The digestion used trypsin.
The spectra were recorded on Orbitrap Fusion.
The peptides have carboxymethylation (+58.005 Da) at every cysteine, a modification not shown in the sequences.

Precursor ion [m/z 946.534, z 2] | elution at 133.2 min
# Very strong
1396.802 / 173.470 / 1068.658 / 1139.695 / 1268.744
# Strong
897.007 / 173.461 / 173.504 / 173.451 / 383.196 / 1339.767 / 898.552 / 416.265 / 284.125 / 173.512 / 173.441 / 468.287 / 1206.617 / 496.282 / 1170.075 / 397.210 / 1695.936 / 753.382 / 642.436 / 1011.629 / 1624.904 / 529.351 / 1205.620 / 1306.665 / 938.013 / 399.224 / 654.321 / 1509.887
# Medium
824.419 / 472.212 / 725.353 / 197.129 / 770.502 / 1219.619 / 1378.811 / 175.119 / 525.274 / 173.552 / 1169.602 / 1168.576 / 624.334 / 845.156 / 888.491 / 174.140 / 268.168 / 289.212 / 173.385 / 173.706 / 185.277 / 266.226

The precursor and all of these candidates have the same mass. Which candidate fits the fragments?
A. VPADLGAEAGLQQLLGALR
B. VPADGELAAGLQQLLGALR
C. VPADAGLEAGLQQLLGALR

VPADLGAEAGLQQLLGALR (A). Number of matched b and y ions: 23 for A, 18 for B and 20 for C.

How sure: 0.99
Annotation: {"1396.802": "y14", "1068.658": "y10", "1139.695": "y11", "1268.744": "y12", "897.007": "y18^2+", "383.196": "b4", "1339.767": "y13", "898.552": "y8", "416.265": "y4", "284.125": "internal PAD", "468.287": "a5", "496.282": "b5", "397.210": "internal PADL", "1695.936": "y17", "753.382": "b8", "642.436": "y6", "1011.629": "y9", "1624.904": "y16", "529.351": "y5", "938.013": "p-NH3^2+", "1509.887": "y15", "824.419": "b9", "197.129": "b2", "770.502": "y7", "1378.811": "y14-H2O", "175.119": "y1", "525.274": "internal PADLGA", "624.334": "b7", "888.491": "y18-NH3^2+", "268.168": "b3"}